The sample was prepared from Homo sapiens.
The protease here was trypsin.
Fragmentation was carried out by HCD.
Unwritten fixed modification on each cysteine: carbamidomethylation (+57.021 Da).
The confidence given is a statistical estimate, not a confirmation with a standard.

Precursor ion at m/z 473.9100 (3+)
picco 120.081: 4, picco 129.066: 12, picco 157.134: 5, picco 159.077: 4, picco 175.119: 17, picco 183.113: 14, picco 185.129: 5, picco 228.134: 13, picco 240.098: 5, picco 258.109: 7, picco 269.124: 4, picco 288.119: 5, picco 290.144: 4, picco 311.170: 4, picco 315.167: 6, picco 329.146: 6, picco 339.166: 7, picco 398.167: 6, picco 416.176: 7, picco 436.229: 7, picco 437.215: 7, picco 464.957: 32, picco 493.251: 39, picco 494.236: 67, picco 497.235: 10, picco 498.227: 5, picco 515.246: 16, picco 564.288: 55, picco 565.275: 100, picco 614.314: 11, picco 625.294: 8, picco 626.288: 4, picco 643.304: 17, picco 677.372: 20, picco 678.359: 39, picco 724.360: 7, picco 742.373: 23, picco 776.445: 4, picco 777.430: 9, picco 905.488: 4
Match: GAVSAEQVIAGFN(+0.98)R
Assignment confidence: secure
Alternative assignments: none in contention
Modifications: deamidation on N13
Chemical formula: C61H98N18O21
Monoisotopic mass: 1418.7154 Da
Protein match: Prefoldin subunit 2 (PFDN2, Q9UHV9)
Location: 19-32
Protein's organism: Homo sapiens
Ion assignments:
120.081	F immonium
129.066	b2
157.134	IA-CO internal
159.077	SA internal
175.119	y1
185.129	IA internal
228.134	b3
240.098	EQ-H2O internal
258.109	EQ internal
288.119	SAE internal
290.144	y2
315.167	b4
329.146	AEQ internal
416.176	SAEQ internal
437.215	y3
494.236	y4
497.235	b6-H2O
515.246	b6
565.275	y5
625.294	b7-H2O
643.304	b7
678.359	y6
724.360	b8-H2O
742.373	b8
777.430	y7
905.488	y8